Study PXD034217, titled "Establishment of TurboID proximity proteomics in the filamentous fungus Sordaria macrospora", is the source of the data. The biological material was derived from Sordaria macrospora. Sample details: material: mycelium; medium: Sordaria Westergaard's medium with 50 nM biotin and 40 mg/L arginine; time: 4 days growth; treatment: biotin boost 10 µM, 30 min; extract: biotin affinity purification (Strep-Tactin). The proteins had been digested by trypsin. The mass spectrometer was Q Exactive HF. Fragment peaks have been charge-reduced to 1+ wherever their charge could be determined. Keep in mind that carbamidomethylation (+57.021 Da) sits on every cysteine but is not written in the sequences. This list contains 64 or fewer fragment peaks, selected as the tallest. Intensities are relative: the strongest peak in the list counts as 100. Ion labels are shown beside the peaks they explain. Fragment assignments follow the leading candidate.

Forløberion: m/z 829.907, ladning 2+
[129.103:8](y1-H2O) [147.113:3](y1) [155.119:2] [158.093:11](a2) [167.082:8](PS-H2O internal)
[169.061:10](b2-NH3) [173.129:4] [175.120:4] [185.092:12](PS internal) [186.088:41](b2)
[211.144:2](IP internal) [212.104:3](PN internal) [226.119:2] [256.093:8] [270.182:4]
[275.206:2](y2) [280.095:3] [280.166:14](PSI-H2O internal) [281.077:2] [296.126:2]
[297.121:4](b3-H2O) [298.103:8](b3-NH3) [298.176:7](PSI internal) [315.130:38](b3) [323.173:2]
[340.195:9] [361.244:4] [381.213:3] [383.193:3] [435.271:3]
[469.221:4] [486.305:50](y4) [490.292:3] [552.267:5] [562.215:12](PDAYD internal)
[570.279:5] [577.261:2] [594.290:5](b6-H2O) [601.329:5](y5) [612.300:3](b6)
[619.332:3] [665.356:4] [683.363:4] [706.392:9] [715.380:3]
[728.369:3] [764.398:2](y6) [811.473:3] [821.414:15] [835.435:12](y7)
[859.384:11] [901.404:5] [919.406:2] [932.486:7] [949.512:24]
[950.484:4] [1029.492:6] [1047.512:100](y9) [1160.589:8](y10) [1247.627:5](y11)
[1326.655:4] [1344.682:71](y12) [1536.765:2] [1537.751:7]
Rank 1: NAEPSIPDAYDPNKK
Estimated confidence: 99%
Monoisotopic mass: 1657.7948 Da; Bonds covered: 11 of 14; Protein's organism: Sordaria macrospora; Observed mass: 1657.799 Da; Residues whose order the peaks leave open: N1-A2, P7-D8, P12-N13